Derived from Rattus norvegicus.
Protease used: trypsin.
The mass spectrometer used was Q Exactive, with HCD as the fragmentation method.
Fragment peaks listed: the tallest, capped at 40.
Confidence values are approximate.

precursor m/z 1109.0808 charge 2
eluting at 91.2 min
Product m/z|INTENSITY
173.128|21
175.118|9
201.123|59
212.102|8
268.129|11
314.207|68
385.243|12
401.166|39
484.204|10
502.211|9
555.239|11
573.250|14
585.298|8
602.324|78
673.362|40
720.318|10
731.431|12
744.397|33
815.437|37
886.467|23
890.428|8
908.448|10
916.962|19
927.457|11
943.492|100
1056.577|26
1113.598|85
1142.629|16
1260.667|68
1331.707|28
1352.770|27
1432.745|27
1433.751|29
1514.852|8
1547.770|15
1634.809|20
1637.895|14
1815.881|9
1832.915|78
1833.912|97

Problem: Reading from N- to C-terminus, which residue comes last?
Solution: Arginine, written R.

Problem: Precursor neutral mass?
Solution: By the relation M = (m/z − 1.00728) × 2, M is 2216.147 Da.

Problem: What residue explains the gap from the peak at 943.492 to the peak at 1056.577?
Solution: gap=113.085; residue=leucine or isoleucine (L/I); residue mass=113.084

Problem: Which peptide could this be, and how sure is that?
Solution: SLLAPTSDTAFGLGAAAAPTSAAR, 0.99

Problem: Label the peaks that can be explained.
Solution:
173.128,a2
175.118,y1
201.123,b2
314.207,b3
385.243,b4
401.166,PTSD internal
502.211,PTSDT internal
573.250,PTSDTA internal
585.298,y6-NH3
602.324,y6
673.362,y7
744.397,y8
815.437,y9
908.448,y20-NH3²⁺
916.962,y20²⁺
943.492,y11
1056.577,y12
1113.598,y13
1260.667,y14
1432.745,y16
1433.751,y16 iso1
1547.770,y17
1634.809,y18
1815.881,y20-NH3
1832.915,y20
1833.912,y20 iso1